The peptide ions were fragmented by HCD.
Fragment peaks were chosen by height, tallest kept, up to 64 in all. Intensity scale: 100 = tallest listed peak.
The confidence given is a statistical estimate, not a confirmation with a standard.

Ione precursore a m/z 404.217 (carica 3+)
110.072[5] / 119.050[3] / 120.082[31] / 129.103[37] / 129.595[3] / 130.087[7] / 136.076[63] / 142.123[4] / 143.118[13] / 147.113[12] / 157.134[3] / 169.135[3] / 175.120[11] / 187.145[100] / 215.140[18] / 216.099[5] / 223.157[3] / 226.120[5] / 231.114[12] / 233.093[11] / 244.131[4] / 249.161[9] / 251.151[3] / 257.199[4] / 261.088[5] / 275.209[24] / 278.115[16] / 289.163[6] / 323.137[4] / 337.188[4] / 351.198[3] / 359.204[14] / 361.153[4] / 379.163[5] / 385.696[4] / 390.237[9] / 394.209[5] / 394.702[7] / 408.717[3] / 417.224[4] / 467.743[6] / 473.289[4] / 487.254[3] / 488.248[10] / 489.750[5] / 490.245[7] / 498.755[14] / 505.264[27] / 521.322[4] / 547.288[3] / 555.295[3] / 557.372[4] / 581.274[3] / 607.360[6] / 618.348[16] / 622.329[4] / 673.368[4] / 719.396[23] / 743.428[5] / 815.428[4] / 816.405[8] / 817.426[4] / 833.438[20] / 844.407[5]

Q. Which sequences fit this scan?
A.
- TLYNTLDDKK [high]

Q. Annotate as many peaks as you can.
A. 187.15 a2+ | 136.08 imm Y | 129.10 y1-H2O+ | 505.26 y4+ | 275.21 y2+ | 719.40 y6+ | 833.44 y7+ | 215.14 b2+ | 278.12 YN internal | 618.35 y5+ | 498.76 y8++ | 147.11 y1+ | 390.24 y3+ | 816.41 y7-NH3+ | 490.25 y8-NH3++ | 130.09 y1-NH3+ | 489.75 y8-H2O++ | 216.10 NT internal | 379.16 YNT internal | 815.43 y7-H2O+ | 417.22 y7++ | 361.15 YNT-H2O internal | 257.20 y2-H2O+ | 244.13 y4-H2O++ | 555.30 y9++ | 351.20 y6-H2O++ | 129.60 y2-NH3++ | 487.25 y4-H2O+

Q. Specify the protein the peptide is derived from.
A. Coiled-coil domain-containing protein 93 (CCDC93, Q567U6), residues 520 to 529.

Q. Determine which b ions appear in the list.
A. b2.